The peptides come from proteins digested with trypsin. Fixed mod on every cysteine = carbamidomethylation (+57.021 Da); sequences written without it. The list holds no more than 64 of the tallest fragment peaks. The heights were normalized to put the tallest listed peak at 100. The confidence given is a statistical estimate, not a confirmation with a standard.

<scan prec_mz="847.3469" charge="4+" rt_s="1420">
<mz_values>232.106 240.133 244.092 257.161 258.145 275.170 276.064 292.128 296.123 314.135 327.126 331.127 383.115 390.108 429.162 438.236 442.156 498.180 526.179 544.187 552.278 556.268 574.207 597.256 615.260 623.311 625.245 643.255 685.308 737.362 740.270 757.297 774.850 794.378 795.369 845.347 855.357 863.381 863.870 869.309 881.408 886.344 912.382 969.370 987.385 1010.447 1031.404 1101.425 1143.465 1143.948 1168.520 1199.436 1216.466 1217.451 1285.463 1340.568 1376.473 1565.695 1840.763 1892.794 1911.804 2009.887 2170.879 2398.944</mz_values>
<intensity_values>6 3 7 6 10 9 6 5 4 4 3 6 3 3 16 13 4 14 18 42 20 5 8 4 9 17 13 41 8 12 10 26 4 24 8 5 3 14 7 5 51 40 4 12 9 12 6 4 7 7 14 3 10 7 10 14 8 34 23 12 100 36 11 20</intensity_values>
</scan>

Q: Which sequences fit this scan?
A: PSEDDVNETNDCVADCPKGDGTESGNANYQK - 0.99

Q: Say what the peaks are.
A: 1911.80 is y18; 881.41 is y8; 544.19 is b5; 643.26 is b6; 886.34 is b8; 1565.70 is y15; 757.30 is b7; 794.38 is y7; 1840.76 is y17; 552.28 is y4; 526.18 is b5-H2O; 623.31 is y5; 429.16 is b4; 1340.57 is y13; 863.38 is y16 2+; 1168.52 is y11; 438.24 is y3; 625.25 is b6-H2O; 737.36 is y6; 969.37 is b9-H2O; 1010.45 is y9; 2170.88 is y20; 1216.47 is b11; 740.27 is b7-NH3; 258.15 is y2-NH3; 275.17 is y2; 987.39 is b9; 615.26 is a6; 1376.47 is b12; 244.09 is int(NE); 1143.47 is y21 2+; 257.16 is y2-H2O; 331.13 is int(TND); 276.06 is int(DC); 869.31 is b8-NH3; 556.27 is int(PKGDGT); 292.13 is int(YQ); 774.85 is y15-NH3 2+; 1101.43 is b10; 314.14 is b3; 296.12 is b3-H2O; 912.38 is y17-NH3 2+; 390.11 is int(NDC); 1199.44 is b11-NH3

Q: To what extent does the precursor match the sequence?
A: The mass error is +0.1 ppm, as the calculated m/z is 847.3468.